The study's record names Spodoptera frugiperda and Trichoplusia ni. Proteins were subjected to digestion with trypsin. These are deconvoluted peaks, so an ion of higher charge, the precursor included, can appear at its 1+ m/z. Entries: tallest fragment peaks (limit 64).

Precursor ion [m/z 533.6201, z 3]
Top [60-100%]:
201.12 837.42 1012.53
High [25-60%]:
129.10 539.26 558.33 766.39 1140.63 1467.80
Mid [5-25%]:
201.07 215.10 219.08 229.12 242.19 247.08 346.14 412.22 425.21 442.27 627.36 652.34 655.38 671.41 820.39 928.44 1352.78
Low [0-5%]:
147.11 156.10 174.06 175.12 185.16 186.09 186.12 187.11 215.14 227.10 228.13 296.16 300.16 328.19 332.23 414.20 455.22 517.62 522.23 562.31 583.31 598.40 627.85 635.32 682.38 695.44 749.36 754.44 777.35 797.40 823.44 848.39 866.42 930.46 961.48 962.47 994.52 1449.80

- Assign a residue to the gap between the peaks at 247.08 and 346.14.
  The two peaks differ by 99.06; this matches valine (V), residue mass 99.07.

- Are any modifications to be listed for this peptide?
  No modifications to list.

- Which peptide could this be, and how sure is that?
  MDVIKPEDLPEGKK (very high, 99%)

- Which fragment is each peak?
  147.11 → y(1)
332.23 → y(3)
558.33 → y(5)
671.41 → y(6)
1012.53 → y(9)
1140.63 → y(10)
627.36 → y(11) 2+
1352.78 → y(12)
1467.80 → y(13)
247.08 → b(2)
346.14 → b(3)
928.44 → b(8)
129.10 → y(1)-H2O
994.52 → y(9)-H2O
562.31 → y(10)-NH3 2+
1449.80 → y(13)-H2O
219.08 → a(2)
328.19 → int. DVI
412.22 → int. PEGK
455.22 → int. PEDL

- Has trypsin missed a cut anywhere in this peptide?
  Total missed: 1 (after K13).